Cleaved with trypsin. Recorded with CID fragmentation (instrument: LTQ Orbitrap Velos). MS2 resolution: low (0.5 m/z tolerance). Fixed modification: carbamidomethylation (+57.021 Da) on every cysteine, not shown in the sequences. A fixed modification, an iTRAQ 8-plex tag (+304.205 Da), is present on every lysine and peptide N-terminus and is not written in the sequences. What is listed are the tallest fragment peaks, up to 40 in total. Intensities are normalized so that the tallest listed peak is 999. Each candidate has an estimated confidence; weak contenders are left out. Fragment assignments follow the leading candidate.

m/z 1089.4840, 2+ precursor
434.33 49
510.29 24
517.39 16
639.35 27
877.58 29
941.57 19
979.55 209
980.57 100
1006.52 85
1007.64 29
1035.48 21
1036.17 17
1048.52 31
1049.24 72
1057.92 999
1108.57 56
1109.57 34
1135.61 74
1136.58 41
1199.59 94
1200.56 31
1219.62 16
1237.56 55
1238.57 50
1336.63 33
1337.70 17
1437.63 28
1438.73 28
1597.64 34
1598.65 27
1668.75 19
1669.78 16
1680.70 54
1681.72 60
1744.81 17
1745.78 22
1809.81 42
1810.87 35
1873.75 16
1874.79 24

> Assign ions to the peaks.
979.55,y8
980.57,y8 M+1
1199.59,b7
1108.57,y9
1237.56,y10
1238.57,y10 M+1
434.33,b1
1109.57,y9 M+1
1597.64,y13
1336.63,y11
1200.56,b7 M+1
1438.73,y12 M+1
1437.63,y12
639.35,y5
1598.65,y13 M+1
510.29,y4
1745.78,y14 M+1
941.57,b5
1668.75,b11
1337.70,y11 M+1
1744.81,y14
1219.62,y10-H2O
1669.78,b11 M+1

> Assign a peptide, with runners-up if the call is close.
EM[Oxidation]CTVEEPNEEFTSR
Reliability: firm

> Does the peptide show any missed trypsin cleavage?
Missed cleavages: none.

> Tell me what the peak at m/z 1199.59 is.
m/z: 1199.59 | Ion: b7 | Description: the first 7 residues (EMCTVEE), charge 1+